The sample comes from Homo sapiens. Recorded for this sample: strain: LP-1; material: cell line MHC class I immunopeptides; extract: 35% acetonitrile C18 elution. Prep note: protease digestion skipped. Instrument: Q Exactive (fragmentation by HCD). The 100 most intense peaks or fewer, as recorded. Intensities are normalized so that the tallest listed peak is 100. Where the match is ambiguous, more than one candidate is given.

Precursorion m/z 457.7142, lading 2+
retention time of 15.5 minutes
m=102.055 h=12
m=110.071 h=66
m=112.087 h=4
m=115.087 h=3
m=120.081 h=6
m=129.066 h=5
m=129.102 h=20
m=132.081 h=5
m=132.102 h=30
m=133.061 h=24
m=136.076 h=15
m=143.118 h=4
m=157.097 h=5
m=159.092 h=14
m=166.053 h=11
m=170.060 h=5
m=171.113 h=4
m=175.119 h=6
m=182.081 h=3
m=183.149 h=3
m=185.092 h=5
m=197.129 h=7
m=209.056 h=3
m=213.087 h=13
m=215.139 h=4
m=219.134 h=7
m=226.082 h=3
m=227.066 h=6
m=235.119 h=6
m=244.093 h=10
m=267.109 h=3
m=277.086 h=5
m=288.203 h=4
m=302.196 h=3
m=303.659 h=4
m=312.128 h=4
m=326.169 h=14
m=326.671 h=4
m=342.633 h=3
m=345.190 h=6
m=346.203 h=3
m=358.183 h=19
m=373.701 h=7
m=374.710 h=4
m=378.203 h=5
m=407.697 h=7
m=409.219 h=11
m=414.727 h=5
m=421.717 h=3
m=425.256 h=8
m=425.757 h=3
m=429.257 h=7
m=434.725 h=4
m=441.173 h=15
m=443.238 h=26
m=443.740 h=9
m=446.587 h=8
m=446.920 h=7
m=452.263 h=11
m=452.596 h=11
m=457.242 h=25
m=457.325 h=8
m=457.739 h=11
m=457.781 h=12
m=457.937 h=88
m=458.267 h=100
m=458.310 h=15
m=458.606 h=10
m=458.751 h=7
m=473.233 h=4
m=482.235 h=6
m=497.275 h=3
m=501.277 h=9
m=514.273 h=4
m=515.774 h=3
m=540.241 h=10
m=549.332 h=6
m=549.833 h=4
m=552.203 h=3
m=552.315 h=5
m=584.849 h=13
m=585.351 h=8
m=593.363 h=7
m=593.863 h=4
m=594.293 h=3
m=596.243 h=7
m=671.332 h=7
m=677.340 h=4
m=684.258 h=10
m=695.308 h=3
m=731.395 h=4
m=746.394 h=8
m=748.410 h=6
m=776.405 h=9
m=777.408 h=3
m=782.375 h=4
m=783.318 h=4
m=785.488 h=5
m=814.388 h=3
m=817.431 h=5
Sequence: DQSSHEVL 80% / none of these 20%
Ion assignments: 132.10 = y1; 497.28 = y4; 671.33 = y6; 244.09 = b2; 684.26 = b6; 342.63 = b6++; 782.38 = y7-NH3; 226.08 = b2-H2O; 227.07 = b2-NH3; 312.13 = int SSH; 441.17 = int SSHE; 102.06 = immonium E; 110.07 = immonium H